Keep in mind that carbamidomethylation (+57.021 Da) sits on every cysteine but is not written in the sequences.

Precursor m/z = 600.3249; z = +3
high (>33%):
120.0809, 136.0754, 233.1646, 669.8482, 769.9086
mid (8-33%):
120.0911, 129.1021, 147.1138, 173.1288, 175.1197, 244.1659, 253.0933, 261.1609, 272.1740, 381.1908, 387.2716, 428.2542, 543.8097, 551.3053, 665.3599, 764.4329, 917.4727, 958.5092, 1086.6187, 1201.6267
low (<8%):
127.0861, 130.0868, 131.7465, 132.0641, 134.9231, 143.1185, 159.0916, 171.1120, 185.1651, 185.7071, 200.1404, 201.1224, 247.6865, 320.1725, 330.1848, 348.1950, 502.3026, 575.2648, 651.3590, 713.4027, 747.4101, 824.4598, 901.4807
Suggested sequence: FISIHDKGHVYDVIR
Assignment confidence: 0.99
Lower-ranked matches: nothing close
PTMs: none
Elemental formula: C83H127N23O22
Theoretical neutral mass: 1797.9526 Da
Precursor mass error: +0.1 ppm
Share of listed intensity explained: 75%
Backbone bonds with an ion: 13 of 14
Neutral mass: 1797.953 Da
Marked peaks: 175.1197 = y_1 | 387.2716 = y_3 | 502.3026 = y_4 | 665.3599 = y_5 | 764.4329 = y_6 | 901.4807 = y_7 | 958.5092 = y_8 | 1086.6187 = y_9 | 543.8097 = y_9++ | 1201.6267 = y_10 | 669.8482 = y_11++ | 769.9086 = y_13++ | 551.3053 = y_14+++ | 261.1609 = b_2 | 348.1950 = b_3 | 747.4101 = y_6-NH3 | 330.1848 = b_3-H2O | 233.1646 = a_2 | 173.1288 = IS-CO internal | 201.1224 = IS internal | 253.0933 = HD internal | 381.1908 = HDK internal | 120.0809 = F immonium | 136.0754 = Y immonium

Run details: The protease used was trypsin. Acquisition was done on Q Exactive HF.